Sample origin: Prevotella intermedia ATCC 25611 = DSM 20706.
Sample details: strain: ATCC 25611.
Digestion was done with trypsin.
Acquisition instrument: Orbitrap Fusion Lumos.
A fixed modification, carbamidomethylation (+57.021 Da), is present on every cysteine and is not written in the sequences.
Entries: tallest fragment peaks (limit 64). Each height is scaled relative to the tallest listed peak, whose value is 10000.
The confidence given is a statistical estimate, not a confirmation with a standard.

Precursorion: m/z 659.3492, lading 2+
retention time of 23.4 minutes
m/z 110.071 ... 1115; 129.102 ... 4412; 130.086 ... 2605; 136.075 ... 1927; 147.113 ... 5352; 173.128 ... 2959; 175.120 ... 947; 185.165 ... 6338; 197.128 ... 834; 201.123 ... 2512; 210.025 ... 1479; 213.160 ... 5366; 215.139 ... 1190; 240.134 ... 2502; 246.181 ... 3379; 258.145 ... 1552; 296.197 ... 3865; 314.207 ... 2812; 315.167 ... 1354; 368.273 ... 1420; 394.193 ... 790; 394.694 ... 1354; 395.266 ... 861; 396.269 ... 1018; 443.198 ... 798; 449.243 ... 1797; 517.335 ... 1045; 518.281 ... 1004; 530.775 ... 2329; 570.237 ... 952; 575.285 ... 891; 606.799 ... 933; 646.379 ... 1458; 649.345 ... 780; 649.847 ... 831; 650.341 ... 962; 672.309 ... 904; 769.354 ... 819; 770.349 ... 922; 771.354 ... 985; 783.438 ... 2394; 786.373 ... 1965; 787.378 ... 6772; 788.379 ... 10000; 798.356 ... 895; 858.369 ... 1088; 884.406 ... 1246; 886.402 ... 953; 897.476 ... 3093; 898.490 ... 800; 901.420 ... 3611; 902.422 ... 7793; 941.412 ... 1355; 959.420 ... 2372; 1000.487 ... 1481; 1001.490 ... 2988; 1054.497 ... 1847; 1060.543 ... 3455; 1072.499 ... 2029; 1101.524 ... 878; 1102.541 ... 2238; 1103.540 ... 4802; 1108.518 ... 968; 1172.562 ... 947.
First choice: GSIYNHEGTIVK
Conf.: 0.90
Next best: none
Modified residues: none | Chemical formula: C58H92N16O19 | Calculated mass: 1316.6725 Da | Precursor error: +8.6 ppm | Share of listed intensity explained: 39% | Bond coverage: 9 of 11 | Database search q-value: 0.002 | Observed mass: 1316.684 Da | Order taken from the database: G1-I3
Identified fragments: 147.113 -> y1; 246.181 -> y2; 517.335 -> y5; 646.379 -> y6; 783.438 -> y7; 897.476 -> y8; 449.243 -> y8++; 1060.543 -> y9; 530.775 -> y9++; 258.145 -> b3; 672.309 -> b6; 858.369 -> b8; 959.420 -> b9; 1072.499 -> b10; 129.102 -> y1-H2O; 130.086 -> y1-NH3; 240.134 -> b3-H2O; 941.412 -> b9-H2O; 1054.497 -> b10-H2O; 650.341 -> prec-H2O++; 296.197 -> internal-TIV-H2O; 314.207 -> internal-TIV; 110.071 -> imm. H; 136.075 -> imm. Y